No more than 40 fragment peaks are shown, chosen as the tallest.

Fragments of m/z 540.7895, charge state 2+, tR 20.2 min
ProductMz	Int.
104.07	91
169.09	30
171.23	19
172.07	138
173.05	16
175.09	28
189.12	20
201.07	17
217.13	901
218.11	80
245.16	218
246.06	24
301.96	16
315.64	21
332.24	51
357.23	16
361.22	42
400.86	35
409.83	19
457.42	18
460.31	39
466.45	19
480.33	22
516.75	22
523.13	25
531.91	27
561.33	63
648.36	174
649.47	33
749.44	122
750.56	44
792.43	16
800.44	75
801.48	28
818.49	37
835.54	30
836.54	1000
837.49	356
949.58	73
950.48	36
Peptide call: MISTSTVSVR (confidence 99%)
Modifications: none | Chemical formula: C44H81N13O16S | Theoretical neutral mass: 1079.5645 Da | Error: -0.0 ppm | Backbone bonds with an ion: 8 of 9 | Neutral mass: 1079.564 Da | Order not fixed by the main ion series: S8-V9
Annotation: 175.09 = y1, 361.22 = y3, 460.31 = y4, 561.33 = y5, 648.36 = y6, 749.44 = y7, 836.54 = y8, 949.58 = y9, 245.16 = b2, 332.24 = b3, 818.49 = y8-H2O, 217.13 = a2, 531.91 = parent-H2O++, 649.47 = y6 isotope, 750.56 = y7 isotope, 837.49 = y8 isotope, 950.48 = y9 isotope

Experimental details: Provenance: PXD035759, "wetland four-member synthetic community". The sample: organism: Ruminiclostridium cellulolyticum + Desulfovibrio vulgaris + Methanospirillum hungatei + Methanosaeta concilii; strain: H10 + Hildenborough + JF-1 + GP6; material: cells (quad-culture cell pellet); medium: modified VM medium with 10 g/L cellulose. Proteins were digested with trypsin. The peptide ions were fragmented by HCD; the mass spectrometer was LTQ Orbitrap Elite. The fragment scans are low resolution (about ±0.5 m/z).